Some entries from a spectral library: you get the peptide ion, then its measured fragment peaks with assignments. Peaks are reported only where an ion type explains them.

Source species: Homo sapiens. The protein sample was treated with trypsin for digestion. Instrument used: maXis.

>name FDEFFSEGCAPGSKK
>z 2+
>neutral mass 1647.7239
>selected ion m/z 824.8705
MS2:
1648.735 100 <p>, 1501.673 3 <y14>,
1110.525 15 <y11>, 963.458 26 <y10>,
902.359 3 <b7>, 876.438 10 <y9>,
815.865 8 <p-H2O++>, 755.301 3 <b6-H2O>,
747.385 15 <y8>, 693.823 6 <y13++>,
684.816 2 <y13-H2O++>, 555.767 2 <y11++>,
539.214 17 <b4>, 516.314 16 <y5>,
482.237 2 <y10++>, 392.145 11 <b3>,
370.210 2 <int. PGSK>
Estimated confidence: high, 99%